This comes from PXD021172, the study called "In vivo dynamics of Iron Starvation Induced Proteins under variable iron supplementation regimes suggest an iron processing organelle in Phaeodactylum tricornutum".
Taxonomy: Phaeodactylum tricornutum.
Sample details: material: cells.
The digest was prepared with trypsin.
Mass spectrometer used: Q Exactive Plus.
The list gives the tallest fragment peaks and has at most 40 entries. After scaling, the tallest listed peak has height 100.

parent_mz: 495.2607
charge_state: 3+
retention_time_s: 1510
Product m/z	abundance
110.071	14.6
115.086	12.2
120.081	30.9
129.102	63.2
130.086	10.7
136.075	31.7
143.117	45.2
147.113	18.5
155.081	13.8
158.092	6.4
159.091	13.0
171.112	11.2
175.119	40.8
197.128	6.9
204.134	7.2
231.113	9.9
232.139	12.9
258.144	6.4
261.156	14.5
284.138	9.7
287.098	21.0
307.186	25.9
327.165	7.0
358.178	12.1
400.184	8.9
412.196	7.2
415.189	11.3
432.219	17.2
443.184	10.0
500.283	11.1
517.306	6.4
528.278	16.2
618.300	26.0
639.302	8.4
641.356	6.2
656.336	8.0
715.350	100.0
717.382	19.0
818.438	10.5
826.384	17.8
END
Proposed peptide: [Carbamidomethyl]-IKNDIQPWQER - 0.80 or IKND[Carbamidomethyl]IQPWQER - 0.05 or none of these - 0.15
Protein: Photosystem II CP43 reaction center protein (psbC, A0A6B9XQU0) | Residues: 378-388 | Neutral mass: 1482.760 Da
Marked peaks under the best match: 143.117 a1 | 158.092 y1-NH3 | 159.091 imm. W | 171.112 b1 | 175.119 y1 | 284.138 int PW | 358.178 y5++ | 412.196 int QPW | 415.189 y3-NH3 | 432.219 y3 | 500.283 a4 | 528.278 b4 | 618.300 y4 | 641.356 b5 | 715.350 y5 | 826.384 y6-NH3